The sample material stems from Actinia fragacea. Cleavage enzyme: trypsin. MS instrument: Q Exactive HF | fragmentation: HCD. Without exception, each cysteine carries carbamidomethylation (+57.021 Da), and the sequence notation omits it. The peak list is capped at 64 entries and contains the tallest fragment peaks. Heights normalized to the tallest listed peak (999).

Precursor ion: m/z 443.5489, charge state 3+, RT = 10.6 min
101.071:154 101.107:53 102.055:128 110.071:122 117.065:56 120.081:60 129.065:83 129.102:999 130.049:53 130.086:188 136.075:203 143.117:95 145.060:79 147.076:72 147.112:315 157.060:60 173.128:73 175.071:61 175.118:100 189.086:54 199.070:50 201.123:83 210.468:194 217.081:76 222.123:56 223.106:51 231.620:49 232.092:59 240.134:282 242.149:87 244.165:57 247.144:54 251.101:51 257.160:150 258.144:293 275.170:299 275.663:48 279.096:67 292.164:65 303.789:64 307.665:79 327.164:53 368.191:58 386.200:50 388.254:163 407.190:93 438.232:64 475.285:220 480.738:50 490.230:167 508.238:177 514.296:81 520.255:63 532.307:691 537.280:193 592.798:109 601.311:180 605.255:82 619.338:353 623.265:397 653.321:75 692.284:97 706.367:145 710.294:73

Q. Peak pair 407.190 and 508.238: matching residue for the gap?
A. The spacing of 101.048 matches threonine (T), whose residue mass is 101.048.

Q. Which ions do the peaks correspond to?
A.
  147.112 y1
  275.170 y2
  388.254 y3
  475.285 y4
  532.307 y5
  619.338 y6
  706.367 y7
  292.164 b2
  407.190 b3
  508.238 b4
  623.265 b5
  710.294 b6
  129.102 y1-H2O
  130.086 y1-NH3
  257.160 y2-H2O
  258.144 y2-NH3
  514.296 y5-H2O
  490.230 b4-H2O
  605.255 b5-H2O
  692.284 b6-H2O
  101.107 a1
  117.065 internal-SG-CO
  145.060 internal-SG
  147.076 internal-SS-CO
  157.060 internal-SS-H2O
  173.128 internal-SL-CO
  175.071 internal-SS
  189.086 internal-DT-CO
  199.070 internal-DT-H2O
  201.123 internal-SL
  217.081 internal-DT
  232.092 internal-SSG
  242.149 internal-LQ
  251.101 internal-YD-CO
  279.096 internal-YD
  386.200 internal-GSLQ
  101.071 imm(Q)
  136.075 imm(Y)

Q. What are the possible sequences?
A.
1) KYDTDSSGSLQK [99%]